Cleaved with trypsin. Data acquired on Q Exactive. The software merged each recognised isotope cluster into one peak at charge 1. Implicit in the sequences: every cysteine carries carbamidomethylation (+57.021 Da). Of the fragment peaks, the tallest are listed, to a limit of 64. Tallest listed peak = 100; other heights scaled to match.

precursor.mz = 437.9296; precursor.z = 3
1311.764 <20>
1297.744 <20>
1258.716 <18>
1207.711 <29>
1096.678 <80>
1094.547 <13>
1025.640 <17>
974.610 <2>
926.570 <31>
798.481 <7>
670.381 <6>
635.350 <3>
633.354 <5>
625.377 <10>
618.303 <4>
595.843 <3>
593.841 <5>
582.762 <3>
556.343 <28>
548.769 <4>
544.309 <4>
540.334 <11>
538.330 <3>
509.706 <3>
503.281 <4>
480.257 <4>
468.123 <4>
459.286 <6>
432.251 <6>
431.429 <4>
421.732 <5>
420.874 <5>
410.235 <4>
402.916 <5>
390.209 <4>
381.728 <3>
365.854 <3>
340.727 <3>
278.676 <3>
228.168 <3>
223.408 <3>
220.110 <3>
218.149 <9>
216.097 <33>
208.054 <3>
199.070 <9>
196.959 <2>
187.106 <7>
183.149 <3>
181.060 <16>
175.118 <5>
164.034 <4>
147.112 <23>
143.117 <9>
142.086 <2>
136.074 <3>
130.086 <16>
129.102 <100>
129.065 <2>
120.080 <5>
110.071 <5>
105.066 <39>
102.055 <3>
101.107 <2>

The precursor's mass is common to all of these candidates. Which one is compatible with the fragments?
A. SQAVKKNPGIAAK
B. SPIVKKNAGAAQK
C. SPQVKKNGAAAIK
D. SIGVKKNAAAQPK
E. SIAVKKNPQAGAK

Final answer: A, SQAVKKNPGIAAK.

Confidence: almost certain, 99%
Fragment ions:
y1+ +K	147.112
y2+ +A	218.149
y5+ +GIA	459.286
y6+ +P	556.343
y6++	278.676
y7+ +N	670.381
y8+ +K	798.481
y9+ +K	926.570
y10+ +V	1025.640
y11+ +A	1096.678
b2+ +SQ	216.097
y1-H2O+	129.102
y1-NH3+	130.086
y11-NH3++	540.334
y12-NH3+	1207.711
b2-NH3+	199.070
precursor-NH3+++	432.251
precursor+	1311.764
int(VK)	228.168
int(PGIAA)	410.235
imm K	101.107